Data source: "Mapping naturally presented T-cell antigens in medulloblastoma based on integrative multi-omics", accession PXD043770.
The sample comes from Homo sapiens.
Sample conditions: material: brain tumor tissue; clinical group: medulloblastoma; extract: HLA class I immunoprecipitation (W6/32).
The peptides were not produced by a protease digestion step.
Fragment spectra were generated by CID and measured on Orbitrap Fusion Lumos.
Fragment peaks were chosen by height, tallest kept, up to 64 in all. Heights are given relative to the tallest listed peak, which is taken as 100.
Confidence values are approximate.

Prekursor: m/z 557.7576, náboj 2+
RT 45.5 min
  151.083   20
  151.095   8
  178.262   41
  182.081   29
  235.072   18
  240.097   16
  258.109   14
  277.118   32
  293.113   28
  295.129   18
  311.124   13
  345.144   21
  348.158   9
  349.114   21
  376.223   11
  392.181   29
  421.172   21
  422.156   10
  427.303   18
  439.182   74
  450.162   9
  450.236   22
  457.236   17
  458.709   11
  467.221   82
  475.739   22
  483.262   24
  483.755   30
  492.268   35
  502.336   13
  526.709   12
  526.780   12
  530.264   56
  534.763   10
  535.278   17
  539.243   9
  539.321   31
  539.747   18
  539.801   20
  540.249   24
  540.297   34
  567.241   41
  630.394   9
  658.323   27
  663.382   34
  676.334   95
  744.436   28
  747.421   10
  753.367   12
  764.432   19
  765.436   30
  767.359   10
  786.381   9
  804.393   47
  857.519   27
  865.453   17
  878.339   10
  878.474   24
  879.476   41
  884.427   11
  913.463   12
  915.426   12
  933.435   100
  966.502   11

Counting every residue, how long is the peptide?
9 residues.

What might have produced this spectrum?
VM(+15.99)TSLQQEY
Estimated confidence: very high, 99%

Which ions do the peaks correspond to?
y1	182.081
y2-H2O	293.113
y2	311.124
b3	348.158
y3-H2O	421.172
y3-NH3	422.156
y3	439.182
b5-H2O	530.264
y4	567.241
b6-H2O	658.323
b6	676.334
y6	767.359
b7-H2O	786.381
b7	804.393
b8-H2O	915.426
b8	933.435

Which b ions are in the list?
b3, b6, b7 and b8.

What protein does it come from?
Focal adhesion kinase 1 (PTK2, Q05397), residues 1008 to 1016.